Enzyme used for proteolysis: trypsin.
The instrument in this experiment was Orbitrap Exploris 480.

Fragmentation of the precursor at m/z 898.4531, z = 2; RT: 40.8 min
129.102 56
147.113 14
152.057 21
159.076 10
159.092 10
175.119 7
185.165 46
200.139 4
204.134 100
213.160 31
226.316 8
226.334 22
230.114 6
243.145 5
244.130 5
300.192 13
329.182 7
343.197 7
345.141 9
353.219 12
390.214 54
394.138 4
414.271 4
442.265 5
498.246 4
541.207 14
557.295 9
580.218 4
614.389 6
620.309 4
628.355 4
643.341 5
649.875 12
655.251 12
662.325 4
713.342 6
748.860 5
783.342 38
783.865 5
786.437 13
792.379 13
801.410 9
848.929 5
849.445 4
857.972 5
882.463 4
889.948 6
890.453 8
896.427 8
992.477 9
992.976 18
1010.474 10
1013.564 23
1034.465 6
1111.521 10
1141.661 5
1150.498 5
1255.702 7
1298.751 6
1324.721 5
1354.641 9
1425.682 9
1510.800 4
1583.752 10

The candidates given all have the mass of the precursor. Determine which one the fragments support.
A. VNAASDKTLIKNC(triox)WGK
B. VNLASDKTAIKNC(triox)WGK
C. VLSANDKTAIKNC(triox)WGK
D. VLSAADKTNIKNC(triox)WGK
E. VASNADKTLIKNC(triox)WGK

Pick D, VLSAADKTNIKNC(triox)WGK.

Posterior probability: 90%
What each peak is: y1-18 129.102, y1 147.113, internal SA 159.076, immonium W 159.092, a2 185.165, y2 204.134, b2 213.160, internal SAA 230.114, internal KN 243.145, internal DK 244.130, b3 300.192, internal TNI 329.182, internal LSAA 343.197, internal SAAD 345.141, b4-18 353.219, y3 390.214, internal KNC(triox) 394.138, a5 414.271, b5 442.265, y4 541.207, b6 557.295, internal KNC(triox)W 580.218, y10^2 620.309, b12^2 628.355, y5 655.251, y12^2 713.342, y13^2 748.860, y6 783.342, y14-17^2 783.865, b8 786.437, y14^2 792.379, b9-18 882.463, precursor-17^2 889.948, precursor-17^2 isotope 890.453, y7 896.427, y8 1010.474, b10 1013.564, y9 1111.521, b11 1141.661, b12 1255.702, y11 1354.641, y12 1425.682, y14 1583.752